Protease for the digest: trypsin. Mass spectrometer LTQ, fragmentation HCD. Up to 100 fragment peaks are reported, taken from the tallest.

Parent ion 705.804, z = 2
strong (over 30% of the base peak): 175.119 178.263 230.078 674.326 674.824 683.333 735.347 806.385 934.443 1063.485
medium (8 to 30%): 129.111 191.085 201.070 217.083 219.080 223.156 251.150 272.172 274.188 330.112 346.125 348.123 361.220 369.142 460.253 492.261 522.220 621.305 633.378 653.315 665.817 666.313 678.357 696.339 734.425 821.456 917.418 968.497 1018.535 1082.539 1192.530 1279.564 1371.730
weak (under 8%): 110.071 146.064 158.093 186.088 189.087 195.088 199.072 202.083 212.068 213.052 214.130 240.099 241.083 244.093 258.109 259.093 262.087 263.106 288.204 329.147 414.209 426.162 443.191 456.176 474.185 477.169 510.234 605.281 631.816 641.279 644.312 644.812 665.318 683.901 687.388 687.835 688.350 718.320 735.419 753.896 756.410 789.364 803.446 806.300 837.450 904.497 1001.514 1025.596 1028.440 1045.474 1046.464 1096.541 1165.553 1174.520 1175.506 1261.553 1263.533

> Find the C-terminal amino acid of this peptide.
Arginine, written R.

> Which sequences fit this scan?
MSEEQANEMSVR (99%)

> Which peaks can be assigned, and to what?
- 806.385: y7
- 934.443: y8
- 735.347: y6
- 1063.485: y9
- 175.119: y1
- 330.112: b3-H2O
- 1279.564: y11
- 492.261: y4
- 1192.530: y10
- 361.220: y3
- 621.305: y5
- 191.085: a2
- 201.070: b2-H2O
- 274.188: y2
- 917.418: y8-NH3
- 219.080: b2
- 217.083: SE internal
- 346.125: SEE internal
- 348.123: b3
- 240.099: EQ-H2O internal
- 258.109: EQ internal
- 241.083: EE-H2O internal
- 477.169: b4
- 1046.464: y9-NH3
- 1045.474: y9-H2O
- 259.093: EE internal
- 329.147: EQA internal
- 1174.520: y10-H2O
- 189.087: SE-CO internal
- 443.191: EQAN internal
- 1261.553: y11-H2O
- 718.320: y6-NH3
- 158.093: y1-NH3
- 244.093: NE internal
- 789.364: y7-NH3
- 199.072: SE-H2O internal
- 1175.506: y10-NH3
- 474.185: SEEQ internal
- 186.088: AN internal

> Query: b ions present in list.
b2, b3 and b4.

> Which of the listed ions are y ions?
y1, y2, y3, y4, y5, y6, y7, y8, y9, y10 and y11.